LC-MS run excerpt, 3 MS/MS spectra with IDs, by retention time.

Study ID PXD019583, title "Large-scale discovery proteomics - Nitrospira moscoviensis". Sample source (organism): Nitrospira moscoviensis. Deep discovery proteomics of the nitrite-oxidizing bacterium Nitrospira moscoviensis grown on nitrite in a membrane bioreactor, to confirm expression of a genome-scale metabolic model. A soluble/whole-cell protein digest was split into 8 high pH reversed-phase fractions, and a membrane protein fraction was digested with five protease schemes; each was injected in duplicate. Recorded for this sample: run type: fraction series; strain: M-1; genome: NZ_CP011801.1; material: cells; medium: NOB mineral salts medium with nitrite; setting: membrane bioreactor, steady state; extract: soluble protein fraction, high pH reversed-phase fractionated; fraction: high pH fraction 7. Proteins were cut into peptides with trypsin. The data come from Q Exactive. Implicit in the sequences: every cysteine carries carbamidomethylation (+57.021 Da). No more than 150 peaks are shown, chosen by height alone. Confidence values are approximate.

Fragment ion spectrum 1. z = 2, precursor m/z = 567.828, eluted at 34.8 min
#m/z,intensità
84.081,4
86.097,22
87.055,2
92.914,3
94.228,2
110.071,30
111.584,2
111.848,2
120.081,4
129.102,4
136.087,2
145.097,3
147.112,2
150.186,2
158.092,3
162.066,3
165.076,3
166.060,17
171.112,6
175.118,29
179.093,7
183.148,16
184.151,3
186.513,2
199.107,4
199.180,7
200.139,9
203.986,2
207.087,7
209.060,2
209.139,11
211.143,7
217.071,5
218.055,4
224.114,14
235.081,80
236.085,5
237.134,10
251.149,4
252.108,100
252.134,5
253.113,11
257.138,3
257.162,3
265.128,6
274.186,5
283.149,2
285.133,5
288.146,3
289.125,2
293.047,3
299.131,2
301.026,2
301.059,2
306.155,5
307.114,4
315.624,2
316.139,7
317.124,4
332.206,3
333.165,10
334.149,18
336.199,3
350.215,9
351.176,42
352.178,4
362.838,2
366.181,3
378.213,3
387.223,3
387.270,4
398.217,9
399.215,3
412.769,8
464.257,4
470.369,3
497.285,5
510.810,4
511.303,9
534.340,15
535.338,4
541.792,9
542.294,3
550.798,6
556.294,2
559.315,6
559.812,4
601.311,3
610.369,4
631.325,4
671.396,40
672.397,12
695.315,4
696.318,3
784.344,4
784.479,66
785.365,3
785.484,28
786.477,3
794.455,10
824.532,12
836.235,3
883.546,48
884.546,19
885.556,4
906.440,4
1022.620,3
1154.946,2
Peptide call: NHVIHFLVR, 0.99
Cleavages seen: 8 of 8
Fragment assignments: 252.108 [b2], 235.081 [b2-NH3], 784.479 [y6], 883.546 [y7], 351.176 [b3], 671.396 [y5], 110.071 [imm H], 175.118 [y1], 785.484 [y6 isotope], 86.097 [imm L/I], 884.546 [y7 isotope], 334.149 [b3-NH3], 534.340 [y4], 224.114 [a2], 672.397 [y5 isotope], 209.139 [HV-CO internal], 253.113 [b2 isotope], 333.165 [b3-H2O], 237.134 [HV internal], 511.303 [IHFL internal], 398.217 [IHF internal], 350.215 [HVI internal], 559.315 [precursor-NH3 2+], 497.285 [VIHF internal], 236.085 [b2-NH3 isotope], 285.133 [HF internal], 274.186 [y2], 251.149 [IH internal], 352.178 [b3 isotope], 510.810 [y8 2+], 120.081 [imm F], 559.812 [precursor-NH3 2+ isotope], 387.270 [y3], 885.556 [y7 2nd isotope], 464.257 [b4], 158.092 [y1-NH3], 336.199 [y5 2+], 601.311 [b5], 257.162 [y2-NH3], 257.138 [HF-CO internal], 366.181 [b6-NH3 2+], 87.055 [a1]

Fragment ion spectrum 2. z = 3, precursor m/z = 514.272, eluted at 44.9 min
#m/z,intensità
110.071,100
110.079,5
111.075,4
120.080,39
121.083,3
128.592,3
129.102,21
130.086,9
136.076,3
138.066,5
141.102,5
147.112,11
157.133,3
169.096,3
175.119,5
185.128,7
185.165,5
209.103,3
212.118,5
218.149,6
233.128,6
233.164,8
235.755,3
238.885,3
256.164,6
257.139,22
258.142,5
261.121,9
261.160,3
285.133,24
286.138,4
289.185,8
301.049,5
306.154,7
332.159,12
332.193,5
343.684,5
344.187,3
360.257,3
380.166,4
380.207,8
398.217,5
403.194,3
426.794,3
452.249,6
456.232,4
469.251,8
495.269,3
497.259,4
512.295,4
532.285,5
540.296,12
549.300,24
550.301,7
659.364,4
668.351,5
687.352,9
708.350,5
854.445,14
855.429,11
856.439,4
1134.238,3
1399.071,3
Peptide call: HFLAAFPAHPYAAK, 0.99
Cleavages seen: 11 of 13
Fragment assignments: 110.071 [imm H], 120.080 [imm F], 285.133 [b2], 549.300 [y5], 257.139 [a2], 129.102 [y1-H2O], 854.445 [y8], 540.296 [b5], 332.159 [PYA internal], 147.112 [y1], 687.352 [b6], 261.121 [PY internal], 130.086 [y1-NH3], 469.251 [b4], 233.164 [FL-CO internal], 380.207 [b3-H2O], 289.185 [y3], 306.154 [PAH internal], 185.128 [LA internal], 550.301 [y5 isotope], 256.164 [LAA internal], 452.249 [y4], 233.128 [PY-CO internal], 218.149 [y2], 332.193 [FLA internal], 398.217 [b3], 343.684 [y6 2+], 141.102 [PA-CO internal], 258.142 [a2 isotope], 111.075 [imm H isotope], 512.295 [a5], 286.138 [b2 isotope], 659.364 [a6], 403.194 [PYAA internal], 157.133 [LA-CO internal], 344.187 [y6 2+ isotope], 121.083 [imm F isotope], 209.103 [AH internal], 136.076 [imm Y], 169.096 [PA internal], 261.160 [FL internal]

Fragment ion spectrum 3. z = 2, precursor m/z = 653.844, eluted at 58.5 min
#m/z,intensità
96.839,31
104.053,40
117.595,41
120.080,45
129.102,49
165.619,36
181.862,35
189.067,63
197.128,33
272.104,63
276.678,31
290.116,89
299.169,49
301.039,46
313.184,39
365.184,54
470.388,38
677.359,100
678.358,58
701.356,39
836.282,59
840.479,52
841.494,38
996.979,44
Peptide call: MGTLNLAQLM[+15.9949]AK, 0.90
Cleavages seen: 5 of 11
Fragment assignments: 677.359 [y6], 290.116 [b3], 272.104 [b3-H2O], 189.067 [b2], 678.358 [y6 isotope], 365.184 [y3], 299.169 [NLA internal], 129.102 [y1-H2O], 104.053 [imm M], 701.356 [b7], 313.184 [LAQ internal]